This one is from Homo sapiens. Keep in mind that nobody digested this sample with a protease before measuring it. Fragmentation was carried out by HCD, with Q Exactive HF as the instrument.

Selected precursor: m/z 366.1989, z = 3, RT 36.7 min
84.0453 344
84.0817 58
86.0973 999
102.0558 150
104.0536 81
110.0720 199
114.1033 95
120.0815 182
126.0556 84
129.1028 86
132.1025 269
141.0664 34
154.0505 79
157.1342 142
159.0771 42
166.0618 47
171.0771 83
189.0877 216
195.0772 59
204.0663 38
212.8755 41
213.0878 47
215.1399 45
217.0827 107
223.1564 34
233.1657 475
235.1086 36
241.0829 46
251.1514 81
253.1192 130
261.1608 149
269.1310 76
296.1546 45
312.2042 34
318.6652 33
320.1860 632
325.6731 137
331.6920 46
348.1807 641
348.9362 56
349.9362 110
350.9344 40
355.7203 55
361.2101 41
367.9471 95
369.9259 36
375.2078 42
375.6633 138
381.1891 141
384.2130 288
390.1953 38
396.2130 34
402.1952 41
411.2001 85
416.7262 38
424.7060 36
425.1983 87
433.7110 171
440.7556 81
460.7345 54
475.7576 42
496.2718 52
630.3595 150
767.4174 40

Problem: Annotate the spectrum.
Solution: y1 132.10, y5 630.36, y6 767.42, y6(2+) 384.21, y7(2+) 440.76, b2 217.08, b7(2+) 433.71, y6-18(2+) 375.21, y8-18(2+) 496.27, b7-18(2+) 424.71, b7-17(2+) 425.20, a2 189.09, E-18 immonium 84.05, L/I immonium 86.10, E immonium 102.06, H immonium 110.07

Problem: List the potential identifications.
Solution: SELHQRDVL (99%)

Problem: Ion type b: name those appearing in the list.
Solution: b2 and b7.

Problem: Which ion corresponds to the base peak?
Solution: The ion L/I immonium gives the peak at m/z 86.0973; it corresponds to the immonium ion of leucine or isoleucine.

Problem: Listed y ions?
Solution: y1, y5, y6 and y7.